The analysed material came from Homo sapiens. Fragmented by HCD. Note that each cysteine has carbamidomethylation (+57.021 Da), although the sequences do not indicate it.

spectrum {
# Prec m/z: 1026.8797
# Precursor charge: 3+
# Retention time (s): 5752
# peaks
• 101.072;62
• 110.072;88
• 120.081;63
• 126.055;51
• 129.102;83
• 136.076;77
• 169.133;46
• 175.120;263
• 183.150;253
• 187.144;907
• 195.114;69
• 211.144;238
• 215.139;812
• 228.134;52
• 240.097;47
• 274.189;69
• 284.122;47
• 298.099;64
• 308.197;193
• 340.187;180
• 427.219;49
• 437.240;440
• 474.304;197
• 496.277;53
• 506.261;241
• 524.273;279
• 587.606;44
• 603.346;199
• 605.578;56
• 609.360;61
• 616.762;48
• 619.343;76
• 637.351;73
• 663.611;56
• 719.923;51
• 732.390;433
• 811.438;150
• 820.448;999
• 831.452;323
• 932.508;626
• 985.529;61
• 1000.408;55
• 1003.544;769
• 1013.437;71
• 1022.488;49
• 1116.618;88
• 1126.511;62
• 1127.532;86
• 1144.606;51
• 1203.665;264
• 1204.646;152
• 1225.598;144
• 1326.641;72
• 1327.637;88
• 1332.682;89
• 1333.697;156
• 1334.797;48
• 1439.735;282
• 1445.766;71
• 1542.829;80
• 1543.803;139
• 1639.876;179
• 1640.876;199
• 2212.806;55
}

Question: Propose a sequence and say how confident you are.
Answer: TLVGGPEYVHCLLPPLESLATVEETVVR
Probability correct: 99%

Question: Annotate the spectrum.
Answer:
ion	m/z
immonium H	110.072
immonium Y	136.076
y1	175.120
internal-LP-CO	183.150
a2	187.144
internal-PP	195.114
internal-LP	211.144
b2	215.139
y2	274.189
internal-GPE	284.122
internal-HC	298.099
internal-LPP	308.197
internal-PLE	340.187
internal-PLES	427.219
internal-PPLE	437.240
y4	474.304
internal-PPLES	524.273
y5	603.346
internal-PPLESL	637.351
y6	732.390
y15-H2O++	811.438
y15++	820.448
y7	831.452
y8	932.508
y9-H2O	985.529
y9	1003.544
y10	1116.618
y11	1203.665
y21-NH3++	1204.646
b12	1326.641
b12 isotope	1327.637
y12	1332.682
b13	1439.735
y13	1445.766
y14	1542.829
y15	1639.876
y15 isotope	1640.876